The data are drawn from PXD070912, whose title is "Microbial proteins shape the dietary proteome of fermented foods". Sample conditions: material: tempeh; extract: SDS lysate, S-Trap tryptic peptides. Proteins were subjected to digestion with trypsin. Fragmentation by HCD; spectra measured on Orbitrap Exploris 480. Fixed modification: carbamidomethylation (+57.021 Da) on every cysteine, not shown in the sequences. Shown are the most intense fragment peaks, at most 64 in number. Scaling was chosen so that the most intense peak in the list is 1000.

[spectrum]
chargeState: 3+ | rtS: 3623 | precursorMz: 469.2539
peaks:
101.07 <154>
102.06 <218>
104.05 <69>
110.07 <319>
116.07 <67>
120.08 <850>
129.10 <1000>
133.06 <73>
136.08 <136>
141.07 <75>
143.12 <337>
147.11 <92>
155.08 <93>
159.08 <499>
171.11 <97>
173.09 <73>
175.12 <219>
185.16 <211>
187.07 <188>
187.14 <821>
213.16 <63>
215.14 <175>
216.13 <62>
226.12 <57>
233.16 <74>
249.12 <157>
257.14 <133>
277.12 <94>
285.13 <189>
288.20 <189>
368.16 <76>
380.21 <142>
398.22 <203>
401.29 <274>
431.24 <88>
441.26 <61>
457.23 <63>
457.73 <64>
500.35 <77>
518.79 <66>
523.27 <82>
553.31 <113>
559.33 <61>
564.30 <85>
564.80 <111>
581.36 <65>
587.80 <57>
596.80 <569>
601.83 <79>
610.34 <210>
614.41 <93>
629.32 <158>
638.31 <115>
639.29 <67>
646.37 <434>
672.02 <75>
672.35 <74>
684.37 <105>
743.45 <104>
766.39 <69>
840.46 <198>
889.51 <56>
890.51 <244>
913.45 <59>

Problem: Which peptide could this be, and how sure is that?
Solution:
1. DANSKFENVILR - very high, 99%

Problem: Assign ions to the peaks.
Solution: F immonium at 120.08; a2 at 159.08; y3 at 401.29; y7 at 890.51; y1 at 175.12; E immonium at 102.06; y10²⁺ at 610.34; y2 at 288.20; b2 at 187.07; y6 at 743.45; y5 at 614.41; y10-NH3²⁺ at 601.83; y4 at 500.35

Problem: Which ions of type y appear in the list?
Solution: y1, y2, y3, y4, y5, y6, y7 and y10.